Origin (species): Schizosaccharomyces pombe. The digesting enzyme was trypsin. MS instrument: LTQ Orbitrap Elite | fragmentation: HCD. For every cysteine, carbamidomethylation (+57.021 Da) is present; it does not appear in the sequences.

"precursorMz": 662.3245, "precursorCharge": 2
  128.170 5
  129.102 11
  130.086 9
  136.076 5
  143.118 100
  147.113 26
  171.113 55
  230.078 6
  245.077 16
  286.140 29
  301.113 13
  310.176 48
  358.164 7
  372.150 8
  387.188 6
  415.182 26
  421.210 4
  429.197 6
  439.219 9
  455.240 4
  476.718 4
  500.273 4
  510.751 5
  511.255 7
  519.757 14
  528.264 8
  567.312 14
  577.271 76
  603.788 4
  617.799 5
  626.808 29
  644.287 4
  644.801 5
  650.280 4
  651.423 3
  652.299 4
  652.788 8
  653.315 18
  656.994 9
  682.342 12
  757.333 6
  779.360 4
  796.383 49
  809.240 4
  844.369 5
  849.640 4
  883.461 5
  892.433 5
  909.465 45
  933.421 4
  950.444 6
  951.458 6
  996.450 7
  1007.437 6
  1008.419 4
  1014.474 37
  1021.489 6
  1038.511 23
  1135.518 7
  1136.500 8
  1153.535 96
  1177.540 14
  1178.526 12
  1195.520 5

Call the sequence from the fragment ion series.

At charge 2+, a precursor m/z of 662.3245 gives a neutral mass of 1322.634 Da.

From a start of water plus a proton (19.018), the y ions read from the C-terminal end:
y1 147.113: +128.095 = K
y2 310.176: +163.063 = Y
y3 439.219: +129.043 = E
y4 567.312: +128.093 = K
y5 682.342: +115.030 = D
y6 796.383: +114.041 = N
y7 909.465: +113.082 = L/I
y8 1038.511: +129.046 = E
y9 1153.535: +115.024 = D
Last y ion to whole peptide (MH+): 170.11 = a mass that would fit A + V, or G + L/I

b ladder from the N-terminus, baseline proton = 1.007:
b2 171.113: +170.106 = a mass that would fit A + V, or G + L/I
b3 286.140: +115.027 = D
b4 415.182: +129.042 = E
b5 528.264: +113.082 = L/I
b7 757.333: +229.069 = a mass that would fit D + N
b9 1014.474: +257.141 = a mass that would fit E + K, or R + T
b10 1177.540: +163.066 = Y
From the last b ion to the whole peptide (MH+, less water): 128.09 = K

These singly charged ions give only part of the sequence: (170.106 Da)DELNDKEYK. I and L are not distinguished.

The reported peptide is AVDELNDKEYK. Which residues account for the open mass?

170.106 Da is AV, whose residues add up to 170.106.
Calculated mass 1322.635 Da; observed 1322.634 Da.

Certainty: 0.99
Fragment ions: a2 (143.118), y9 (1153.535), y9++ (577.271), b2 (171.113), y6 (796.383), y2 (310.176), y7 (909.465), b9 (1014.474), b3 (286.140), y10++ (626.808), b4 (415.182), y1 (147.113), y8 (1038.511), p-H2O++ (653.315), internal DE (245.077), y4 (567.312), b10 (1177.540), y8++ (519.757), y5 (682.342), y1-H2O (129.102), y1-NH3 (130.086), y3 (439.219), b5 (528.264), y9-NH3 (1136.500), y9-H2O (1135.518), internal ND (230.078), a4 (387.188), y8-NH3 (1021.489), b7 (757.333), y7-NH3 (892.433), y10-H2O++ (617.799), imm(Y) (136.076), y8-H2O++ (510.751), y6-NH3 (779.360), y3-H2O (421.210), y7++ (455.240), a5 (500.273)